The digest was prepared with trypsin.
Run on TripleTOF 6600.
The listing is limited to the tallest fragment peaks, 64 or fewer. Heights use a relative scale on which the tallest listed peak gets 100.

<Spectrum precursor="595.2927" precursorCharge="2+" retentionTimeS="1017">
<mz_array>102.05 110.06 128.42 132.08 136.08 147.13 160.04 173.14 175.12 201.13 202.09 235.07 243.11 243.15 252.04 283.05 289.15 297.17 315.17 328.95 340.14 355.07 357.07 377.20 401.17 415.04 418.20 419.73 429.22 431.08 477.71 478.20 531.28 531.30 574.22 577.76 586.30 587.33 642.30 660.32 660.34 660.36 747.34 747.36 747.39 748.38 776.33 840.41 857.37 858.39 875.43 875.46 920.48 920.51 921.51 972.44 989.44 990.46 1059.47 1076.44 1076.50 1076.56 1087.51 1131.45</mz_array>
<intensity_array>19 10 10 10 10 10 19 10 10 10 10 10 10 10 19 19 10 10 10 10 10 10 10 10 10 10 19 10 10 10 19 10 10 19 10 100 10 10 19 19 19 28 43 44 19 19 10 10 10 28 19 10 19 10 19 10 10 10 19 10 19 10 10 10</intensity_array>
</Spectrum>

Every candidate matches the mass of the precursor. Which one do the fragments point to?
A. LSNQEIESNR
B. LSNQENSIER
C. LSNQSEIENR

Option C.

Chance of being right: 99%
Marked peaks:
- 175.12: y1 +R
- 289.15: y2 +N
- 418.20: y3 +E
- 531.28: y4 +I
- 660.34: y5 +E
- 747.36: y6 +S
- 875.43: y7 +Q
- 989.44: y8 +N
- 1076.50: y9 +S
- 201.13: b2 +LS
- 315.17: b3 +N
- 401.17: y3-NH3
- 642.30: y5-H2O
- 858.39: y7-NH3
- 429.22: y7-H2O++
- 972.44: y8-NH3
- 1059.47: y9-NH3
- 586.30: p-H2O++
- 748.38: y6 isotope
- 990.46: y8 isotope